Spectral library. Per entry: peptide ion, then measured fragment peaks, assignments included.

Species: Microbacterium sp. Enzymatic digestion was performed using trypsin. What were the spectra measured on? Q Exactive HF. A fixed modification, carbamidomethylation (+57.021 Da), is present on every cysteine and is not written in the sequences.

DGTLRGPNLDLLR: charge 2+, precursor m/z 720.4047
m/z: 110.0715 | I: 100.0
m/z: 112.0868 | I: 2.9 <imm R-17>
m/z: 115.0869 | I: 2.5
m/z: 116.0703 | I: 2.6
m/z: 120.0817 | I: 3.4
m/z: 129.1024 | I: 8.8
m/z: 130.0863 | I: 3.4
m/z: 136.0759 | I: 9.5
m/z: 138.0662 | I: 3.5
m/z: 158.0924 | I: 9.7 <y1-17>
m/z: 159.0921 | I: 10.2
m/z: 167.0930 | I: 8.8
m/z: 175.1189 | I: 57.7 <y1>
m/z: 175.1347 | I: 2.6
m/z: 185.0927 | I: 8.6
m/z: 195.0876 | I: 56.0
m/z: 195.1068 | I: 3.3
m/z: 256.0938 | I: 3.4 <b3-18>
m/z: 266.1614 | I: 3.5
m/z: 271.1775 | I: 9.0 <y2-17>
m/z: 274.1029 | I: 8.6 <b3>
m/z: 276.1449 | I: 20.1
m/z: 288.2036 | I: 3.8 <y2>
m/z: 294.1559 | I: 11.4
m/z: 381.1862 | I: 2.9
m/z: 401.2864 | I: 48.2 <y3>
m/z: 451.2672 | I: 2.2
m/z: 543.2900 | I: 9.7 <b5>
m/z: 662.8898 | I: 11.3 <y12^2+>
m/z: 713.3409 | I: 2.5
m/z: 727.4128 | I: 3.7
m/z: 840.4924 | I: 8.2 <y7>
m/z: 874.4813 | I: 3.7
m/z: 897.5182 | I: 21.7 <y8>
m/z: 924.4858 | I: 10.7 <b9>
m/z: 945.5212 | I: 7.1
m/z: 997.4917 | I: 2.3
m/z: 1036.5865 | I: 3.9 <y9-17>
m/z: 1039.5144 | I: 37.8 <b10>
m/z: 1059.5646 | I: 3.5
m/z: 1146.5925 | I: 30.6
m/z: 1152.5925 | I: 8.9 <b11>
m/z: 1237.6759 | I: 2.9
m/z: 1245.6592 | I: 15.1
m/z: 1265.6736 | I: 8.6 <b12>
m/z: 1302.6807 | I: 36.6
Probability: 85%
Competing matches: DGTLRGPNIDLLR (10%)

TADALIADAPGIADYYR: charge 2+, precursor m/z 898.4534
m/z: 136.0759 | I: 22.4 <imm Y>
m/z: 145.0975 | I: 17.0 <a2>
m/z: 171.1130 | I: 46.3
m/z: 173.0923 | I: 28.4 <b2>
m/z: 175.1190 | I: 36.6 <y1>
m/z: 185.1276 | I: 8.1
m/z: 187.0711 | I: 8.7
m/z: 199.1082 | I: 60.9
m/z: 212.7773 | I: 8.6
m/z: 215.1410 | I: 5.9
m/z: 227.1025 | I: 25.2
m/z: 258.1084 | I: 9.7 <int(ADA)>
m/z: 272.1717 | I: 6.1
m/z: 288.1183 | I: 57.2 <b3>
m/z: 300.1547 | I: 24.1 <int(DAL)>
m/z: 302.5196 | I: 6.8
m/z: 328.1511 | I: 26.8
m/z: 341.1454 | I: 21.0 <b4-18>
m/z: 343.1959 | I: 6.4
m/z: 356.1454 | I: 40.1
m/z: 359.1552 | I: 49.9 <b4>
m/z: 371.1940 | I: 8.6 <int(ADAL)>
m/z: 376.1922 | I: 5.9
m/z: 383.1944 | I: 7.1
m/z: 413.2403 | I: 8.1 <int(DALI)>
m/z: 426.2346 | I: 7.2
m/z: 427.2208 | I: 10.1
m/z: 429.1953 | I: 8.0
m/z: 444.2454 | I: 23.0 <a5>
m/z: 454.2293 | I: 40.3 <b5-18>
m/z: 457.1908 | I: 35.3
m/z: 472.2412 | I: 46.5 <b5>
m/z: 489.2780 | I: 31.2
m/z: 501.2473 | I: 33.6 <y3>
m/z: 525.2601 | I: 5.9
m/z: 592.2538 | I: 9.6
m/z: 593.2650 | I: 6.6
m/z: 602.2518 | I: 6.0
m/z: 620.2570 | I: 10.7
m/z: 661.3286 | I: 42.1
m/z: 774.4105 | I: 24.6
m/z: 873.4814 | I: 19.2
m/z: 874.4851 | I: 28.0
m/z: 954.4670 | I: 66.2 <y8>
m/z: 955.4713 | I: 70.8 <y8 isotope>
m/z: 969.5448 | I: 8.2
m/z: 988.5065 | I: 16.5
m/z: 1025.5117 | I: 51.2 <y9>
m/z: 1026.5063 | I: 78.6
m/z: 1045.5311 | I: 50.7
m/z: 1046.5334 | I: 63.7
m/z: 1140.5295 | I: 27.1 <y10>
m/z: 1141.5455 | I: 43.7
m/z: 1176.5795 | I: 35.6
m/z: 1177.5762 | I: 62.0
m/z: 1211.5620 | I: 62.2 <y11>
m/z: 1212.5764 | I: 100.0
m/z: 1324.6531 | I: 23.5 <y12>
m/z: 1325.6504 | I: 64.6
m/z: 1339.6255 | I: 21.1
m/z: 1340.6371 | I: 52.9
m/z: 1438.7549 | I: 14.2
m/z: 1469.6702 | I: 25.3
m/z: 1598.7112 | I: 30.5
Probability: 90%